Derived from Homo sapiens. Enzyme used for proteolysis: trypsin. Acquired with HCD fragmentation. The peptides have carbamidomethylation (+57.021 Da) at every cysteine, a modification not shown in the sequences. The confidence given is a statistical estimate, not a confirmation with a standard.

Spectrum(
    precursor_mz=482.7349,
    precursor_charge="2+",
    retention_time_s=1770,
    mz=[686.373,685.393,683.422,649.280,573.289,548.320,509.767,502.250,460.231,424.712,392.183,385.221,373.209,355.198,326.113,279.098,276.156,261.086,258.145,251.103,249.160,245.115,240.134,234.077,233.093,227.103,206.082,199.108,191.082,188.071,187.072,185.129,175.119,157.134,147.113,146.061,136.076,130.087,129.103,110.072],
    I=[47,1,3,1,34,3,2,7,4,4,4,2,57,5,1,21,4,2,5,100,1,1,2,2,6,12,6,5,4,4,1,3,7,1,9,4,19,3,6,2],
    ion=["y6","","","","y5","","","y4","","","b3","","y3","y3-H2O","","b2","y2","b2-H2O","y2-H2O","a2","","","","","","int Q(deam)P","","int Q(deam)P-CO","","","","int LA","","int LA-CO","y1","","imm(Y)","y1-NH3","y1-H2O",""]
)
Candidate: DYLAQ(deam)PEK
Reliability: 99%
Other contenders: n/a
Modifications: deamidation on Q5
Elemental formula: C43H65N9O16
Explained intensity: 84%
Protein match: NAD-capped RNA hydrolase NUDT12 (NUDT12, Q9BQG2)
Precursor neutral mass: 963.455 Da
Order not shown by the fragments: D1-Y2